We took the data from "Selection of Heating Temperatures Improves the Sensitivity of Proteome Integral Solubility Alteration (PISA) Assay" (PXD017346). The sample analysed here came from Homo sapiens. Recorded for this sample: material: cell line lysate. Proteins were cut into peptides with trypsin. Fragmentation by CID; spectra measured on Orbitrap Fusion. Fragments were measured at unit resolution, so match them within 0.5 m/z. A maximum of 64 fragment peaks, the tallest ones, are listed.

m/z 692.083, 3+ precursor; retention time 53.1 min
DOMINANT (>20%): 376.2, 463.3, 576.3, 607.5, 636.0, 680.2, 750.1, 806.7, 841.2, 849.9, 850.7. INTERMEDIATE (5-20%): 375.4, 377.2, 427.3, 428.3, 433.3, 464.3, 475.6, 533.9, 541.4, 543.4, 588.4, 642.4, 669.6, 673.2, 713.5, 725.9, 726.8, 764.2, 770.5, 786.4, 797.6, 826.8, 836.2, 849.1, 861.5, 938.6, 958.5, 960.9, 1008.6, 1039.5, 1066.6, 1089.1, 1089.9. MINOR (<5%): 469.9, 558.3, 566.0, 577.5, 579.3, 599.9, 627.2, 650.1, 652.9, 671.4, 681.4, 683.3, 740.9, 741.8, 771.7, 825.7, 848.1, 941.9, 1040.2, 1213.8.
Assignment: (+229.16)-VVLTAGPAQFGLDLSK(+229.16) (confidence 99%)
Explained intensity: 69%
Backbone bonds with an ion: 11 of 15
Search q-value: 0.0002
Source protein: ER degradation-enhancing alpha-mannosidase-like protein 3 (EDEM3, Q9BZQ6)
Protein positions: 661-676
Residues whose order the peaks leave open: V1-L3, P7-A8, L12-D13
Assignments:
- y1, 376.2
- y1 13C, 377.2
- y2, 463.3
- y2 13C, 464.3
- b8²⁺, 469.9
- b9²⁺, 533.9
- b3, 541.4
- y3-H2O, 558.3
- y3, 576.3
- b10²⁺, 607.5
- b11²⁺, 636.0
- b4, 642.4
- y10²⁺, 652.9
- b5, 713.5
- b13-H2O²⁺, 740.9
- b13²⁺, 750.1
- b6, 770.5
- b6 13C, 771.7
- y5-H2O, 786.4
- b14-H2O²⁺, 797.6
- b14²⁺, 806.7
- b15-H2O²⁺, 841.2
- b15²⁺, 849.9
- y6, 861.5
- b8, 938.6
- y7, 1008.6
- b9, 1066.6
- b10, 1213.8